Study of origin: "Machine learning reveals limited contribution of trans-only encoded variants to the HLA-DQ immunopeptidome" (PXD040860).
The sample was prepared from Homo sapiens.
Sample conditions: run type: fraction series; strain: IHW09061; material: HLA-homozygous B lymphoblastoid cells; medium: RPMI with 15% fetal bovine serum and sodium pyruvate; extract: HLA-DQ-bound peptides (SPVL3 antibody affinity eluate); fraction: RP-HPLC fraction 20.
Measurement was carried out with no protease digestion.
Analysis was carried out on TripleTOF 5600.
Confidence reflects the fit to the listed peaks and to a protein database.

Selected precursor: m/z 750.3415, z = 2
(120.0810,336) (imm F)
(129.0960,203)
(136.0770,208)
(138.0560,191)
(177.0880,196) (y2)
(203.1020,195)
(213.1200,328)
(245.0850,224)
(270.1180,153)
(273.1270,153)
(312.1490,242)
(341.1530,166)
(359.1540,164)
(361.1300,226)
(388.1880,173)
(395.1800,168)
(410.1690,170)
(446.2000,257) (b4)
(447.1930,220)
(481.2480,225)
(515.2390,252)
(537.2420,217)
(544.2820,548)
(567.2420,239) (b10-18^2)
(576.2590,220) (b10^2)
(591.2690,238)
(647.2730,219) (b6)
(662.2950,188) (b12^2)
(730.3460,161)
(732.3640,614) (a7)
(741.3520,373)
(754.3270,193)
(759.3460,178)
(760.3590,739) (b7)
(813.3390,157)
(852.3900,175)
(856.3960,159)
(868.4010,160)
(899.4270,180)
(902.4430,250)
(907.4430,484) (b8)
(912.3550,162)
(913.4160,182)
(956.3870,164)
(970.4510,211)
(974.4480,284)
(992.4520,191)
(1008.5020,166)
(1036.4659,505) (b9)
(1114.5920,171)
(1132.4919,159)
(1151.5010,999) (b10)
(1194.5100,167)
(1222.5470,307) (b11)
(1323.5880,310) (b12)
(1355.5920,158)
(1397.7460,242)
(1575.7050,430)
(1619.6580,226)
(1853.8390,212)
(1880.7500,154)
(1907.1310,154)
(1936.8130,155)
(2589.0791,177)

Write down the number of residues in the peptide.
14 residues long.

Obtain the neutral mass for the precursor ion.
Applying (m/z − 1.00728) × 2 yields 1498.668 Da.

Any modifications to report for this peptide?
Negative.

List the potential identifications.
DSSRSNLFEDATSA, firm, 99%

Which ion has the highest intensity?
m/z 1151.5010 is identified as b10, representing the first 10 residues (DSSRSNLFED), charge 1+.